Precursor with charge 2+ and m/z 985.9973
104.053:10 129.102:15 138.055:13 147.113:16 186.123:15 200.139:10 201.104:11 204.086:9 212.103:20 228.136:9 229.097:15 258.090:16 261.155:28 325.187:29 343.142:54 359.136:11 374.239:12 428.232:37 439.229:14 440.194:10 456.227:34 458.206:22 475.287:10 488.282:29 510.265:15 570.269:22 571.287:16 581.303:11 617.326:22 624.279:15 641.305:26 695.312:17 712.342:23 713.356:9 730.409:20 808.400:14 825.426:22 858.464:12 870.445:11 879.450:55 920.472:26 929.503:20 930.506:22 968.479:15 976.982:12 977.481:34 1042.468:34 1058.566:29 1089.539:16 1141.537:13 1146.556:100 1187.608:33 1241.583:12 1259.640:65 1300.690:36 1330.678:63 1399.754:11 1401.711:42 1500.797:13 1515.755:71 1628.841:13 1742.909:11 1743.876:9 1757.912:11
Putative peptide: MPNINAALGC(+57.02)AQLENLNK
Posterior probability: 0.99
Runners-up: nothing close
Formula: C82H139N25O27S2; Monoisotopic mass: 1969.9714 Da; Precursor error: +4.4 ppm; Share of listed intensity explained: 71%; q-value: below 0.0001; Organism: Bacteroides intestinalis; Residues the ladder does not order: none
Labelled peaks: 104.05 [Imm-M] | 129.10 [y1-18] | 147.11 [y1] | 200.14 [internal NI-28] | 201.10 [a2] | 212.10 [internal PN] | 228.14 [internal NI] | 229.10 [b2] | 261.16 [y2] | 325.19 [internal PNI] | 343.14 [b3] | 374.24 [y3] | 428.23 [a4] | 439.23 [internal PNIN] | 456.23 [b4] | 488.28 [y4] | 510.27 [internal PNINA] | 570.27 [b5] | 581.30 [internal PNINAA] | 617.33 [y5] | 624.28 [b6-17] | 641.31 [b6] | 695.31 [b7-17] | 712.34 [b7] | 730.41 [y6] | 808.40 [b8-17] | 825.43 [b8] | 858.46 [y7] | 920.47 [y17^2] | 929.50 [y8] | 976.98 [precursor-18^2] | 977.48 [precursor-17^2] | 1089.54 [y9] | 1146.56 [y10] | 1241.58 [b12] | 1259.64 [y11] | 1330.68 [y12] | 1401.71 [y13] | 1515.76 [y14] | 1628.84 [y15]
Probable co-eluting peptide: NVPC(+57.02)TVIEAGPC(+57.02)VVTQVK (2+, m/z 986.01): 475.29 [y4] | 930.51 [y8] | 1058.57 [y10] | 1187.61 [y11] | 1300.69 [y12] | 1399.75 [y13]

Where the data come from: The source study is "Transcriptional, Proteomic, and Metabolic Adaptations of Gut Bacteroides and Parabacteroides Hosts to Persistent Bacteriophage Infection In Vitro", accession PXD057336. Protease: trypsin. Peptides were fragmented with HCD and the spectra were recorded on Orbitrap Exploris 480.